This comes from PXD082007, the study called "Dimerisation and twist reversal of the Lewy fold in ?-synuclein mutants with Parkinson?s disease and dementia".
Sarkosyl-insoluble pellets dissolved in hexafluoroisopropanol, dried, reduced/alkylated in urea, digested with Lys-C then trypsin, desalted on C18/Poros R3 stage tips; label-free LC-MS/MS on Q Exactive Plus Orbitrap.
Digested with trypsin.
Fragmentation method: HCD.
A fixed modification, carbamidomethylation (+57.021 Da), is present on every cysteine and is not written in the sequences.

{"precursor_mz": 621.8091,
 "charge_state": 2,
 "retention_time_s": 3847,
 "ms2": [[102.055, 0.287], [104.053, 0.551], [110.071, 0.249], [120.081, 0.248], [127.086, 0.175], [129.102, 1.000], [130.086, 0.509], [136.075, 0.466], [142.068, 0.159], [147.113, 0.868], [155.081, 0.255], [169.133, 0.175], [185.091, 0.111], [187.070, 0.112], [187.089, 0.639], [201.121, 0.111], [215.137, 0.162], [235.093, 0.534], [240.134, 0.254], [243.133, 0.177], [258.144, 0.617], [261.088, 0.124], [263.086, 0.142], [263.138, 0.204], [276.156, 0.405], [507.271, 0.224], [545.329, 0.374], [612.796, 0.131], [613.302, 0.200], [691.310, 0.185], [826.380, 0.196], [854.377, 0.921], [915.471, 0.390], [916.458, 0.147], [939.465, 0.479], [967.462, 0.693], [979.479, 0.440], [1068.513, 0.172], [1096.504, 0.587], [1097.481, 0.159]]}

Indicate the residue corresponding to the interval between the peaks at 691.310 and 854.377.
Subtraction gives 163.067, which matches the residue mass of tyrosine (Y) (163.063).

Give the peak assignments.
ion	m/z
y1 +K	147.11
y2 +E	276.16
y8^2+	507.27
b6	691.31
b7 +Y	854.38
b8 +I	967.46
b9 +E	1096.50
y1-H2O	129.10
y1-NH3	130.09
y2-H2O	258.14
a7	826.38
a8	939.47
a9	1068.51
IE-CO internal	215.14
IE internal	243.13
Imm-E	102.06
Imm-F	120.08
Imm-Y	136.08

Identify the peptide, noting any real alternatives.
NDRFASYIEK (confidence 99%)

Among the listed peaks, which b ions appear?
b6, b7, b8 and b9.